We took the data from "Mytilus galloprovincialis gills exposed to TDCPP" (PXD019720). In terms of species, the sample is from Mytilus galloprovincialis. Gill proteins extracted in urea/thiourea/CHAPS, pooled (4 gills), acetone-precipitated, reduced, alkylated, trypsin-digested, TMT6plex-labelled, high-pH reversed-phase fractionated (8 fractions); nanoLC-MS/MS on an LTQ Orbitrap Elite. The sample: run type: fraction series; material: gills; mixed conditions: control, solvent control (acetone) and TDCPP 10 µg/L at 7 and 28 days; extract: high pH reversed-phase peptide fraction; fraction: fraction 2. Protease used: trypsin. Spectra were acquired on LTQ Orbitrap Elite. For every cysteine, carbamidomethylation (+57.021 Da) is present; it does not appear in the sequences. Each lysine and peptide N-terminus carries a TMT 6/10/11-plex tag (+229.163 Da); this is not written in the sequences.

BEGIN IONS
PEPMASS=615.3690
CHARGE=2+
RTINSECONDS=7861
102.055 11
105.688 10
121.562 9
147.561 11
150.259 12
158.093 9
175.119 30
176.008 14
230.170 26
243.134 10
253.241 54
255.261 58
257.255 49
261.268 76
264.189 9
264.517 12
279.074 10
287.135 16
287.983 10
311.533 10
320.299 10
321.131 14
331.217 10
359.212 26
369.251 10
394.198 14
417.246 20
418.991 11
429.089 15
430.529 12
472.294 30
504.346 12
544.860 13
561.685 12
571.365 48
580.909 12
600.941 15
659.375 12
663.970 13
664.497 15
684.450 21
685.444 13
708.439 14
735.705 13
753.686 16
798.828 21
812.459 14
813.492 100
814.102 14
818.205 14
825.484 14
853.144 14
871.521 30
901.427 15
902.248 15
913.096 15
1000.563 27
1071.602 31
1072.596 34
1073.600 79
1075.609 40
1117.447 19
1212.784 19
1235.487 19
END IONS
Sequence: ELVLEIER
Match confidence: 95%
Close rivals: nothing close
Modifications: only the fixed ones | Formula: C52[13C]4H97N12[15N]O17 | Precursor error: +0.4 ppm | Explained intensity: 28% | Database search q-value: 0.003 | From protein: Centrosomal protein CEP135 (MGAL_10B079780, A0A8B6DNA3) | Position in protein: 435-442 | Protein's organism: Mytilus galloprovincialis | Stretches of unproven order: I6-E7
Identified fragments: {"y1": 175.119, "y3": 417.246, "y5": 659.375, "y7": 871.521, "b1": 359.212, "b2": 472.294, "b3": 571.365, "b4": 684.450, "b5": 813.492, "y1-NH3": 158.093, "y2-NH3": 287.135, "a1": 331.217, "E immonium": 102.055, "cleaved tag": 230.170}